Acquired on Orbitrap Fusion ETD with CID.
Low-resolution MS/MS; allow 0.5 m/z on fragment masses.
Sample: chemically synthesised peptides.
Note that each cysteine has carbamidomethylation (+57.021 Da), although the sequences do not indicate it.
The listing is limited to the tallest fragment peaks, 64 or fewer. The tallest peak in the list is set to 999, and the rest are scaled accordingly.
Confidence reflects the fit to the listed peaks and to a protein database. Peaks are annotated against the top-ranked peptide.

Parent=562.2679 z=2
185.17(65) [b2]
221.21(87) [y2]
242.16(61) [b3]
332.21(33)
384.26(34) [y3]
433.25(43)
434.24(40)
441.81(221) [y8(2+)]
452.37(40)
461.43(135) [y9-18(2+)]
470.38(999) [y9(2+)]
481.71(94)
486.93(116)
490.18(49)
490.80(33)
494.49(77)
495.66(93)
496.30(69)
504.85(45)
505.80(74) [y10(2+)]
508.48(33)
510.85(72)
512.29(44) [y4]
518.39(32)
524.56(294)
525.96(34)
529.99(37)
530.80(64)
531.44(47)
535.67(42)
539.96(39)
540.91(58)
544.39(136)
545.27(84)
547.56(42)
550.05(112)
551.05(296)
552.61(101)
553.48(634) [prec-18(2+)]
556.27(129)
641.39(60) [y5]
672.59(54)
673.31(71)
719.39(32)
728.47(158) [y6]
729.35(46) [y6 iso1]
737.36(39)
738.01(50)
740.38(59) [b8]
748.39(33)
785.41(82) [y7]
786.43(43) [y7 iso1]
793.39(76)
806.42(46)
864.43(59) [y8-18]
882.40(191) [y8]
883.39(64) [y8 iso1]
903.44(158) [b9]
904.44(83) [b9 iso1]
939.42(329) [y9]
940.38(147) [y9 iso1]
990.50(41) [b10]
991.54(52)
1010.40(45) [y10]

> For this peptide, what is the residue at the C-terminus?
D, aspartate.

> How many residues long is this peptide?
It has 11 residues.

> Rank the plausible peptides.
1. LAGPGSEKYSD - confident, 99%

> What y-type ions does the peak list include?
y2, y3, y4, y5, y6, y7, y8, y9 and y10.

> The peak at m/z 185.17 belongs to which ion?
The signal at m/z 185.17 corresponds to b2, namely the first 2 residues (LA), charge 1+.